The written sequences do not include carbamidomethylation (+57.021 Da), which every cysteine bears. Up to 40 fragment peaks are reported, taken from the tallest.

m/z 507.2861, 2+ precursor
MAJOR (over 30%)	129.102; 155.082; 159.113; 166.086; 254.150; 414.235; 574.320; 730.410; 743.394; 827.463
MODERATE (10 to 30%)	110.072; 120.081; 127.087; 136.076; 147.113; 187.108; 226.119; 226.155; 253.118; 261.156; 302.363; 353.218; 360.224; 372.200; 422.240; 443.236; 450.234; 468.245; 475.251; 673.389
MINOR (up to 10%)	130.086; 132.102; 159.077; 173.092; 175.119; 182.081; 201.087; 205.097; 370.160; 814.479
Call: SVPGVVDVNK
P(correct): 0.99
PTMs: none; Molecular formula: C44H76N12O15; Calculated monoisotopic mass: 1012.5553 Da; Mass error: +2.3 ppm; Explained intensity: 68%; Bonds covered: 8 of 9; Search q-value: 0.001; Protein match: Efflux RND transporter permease subunit (O6C86_10225, A0AAP3HEX1); Protein positions: 726-735; Precursor neutral mass: 1012.558 Da; Order taken from the database: S1-V2
Assignments: 127.087: internal PG-CO, 129.102: y(1)-H2O, 130.086: y(1)-NH3, 147.113: y(1), 155.082: internal PG, 159.113: a(2), 187.108: b(2), 254.150: internal VPG, 261.156: y(2), 353.218: internal VPGV, 360.224: y(3), 414.235: y(8)++, 422.240: b(5)-H2O, 468.245: internal PGVVD, 475.251: y(4), 574.320: y(5), 673.389: y(6), 730.410: y(7), 827.463: y(8)

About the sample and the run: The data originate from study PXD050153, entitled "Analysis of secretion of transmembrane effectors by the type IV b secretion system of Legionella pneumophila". Sampled organism(s): Legionella pneumophila. Sucrose gradient membrane fractionation into 12 fractions, optional 8 M urea extraction, SDS-PAGE, in-gel trypsin/chymotrypsin digestion; Easy-nLC 1200 reversed phase 57 or 87 min gradient, Q Exactive HF data-dependent HCD. The digesting enzyme was trypsin. Fragmentation by HCD.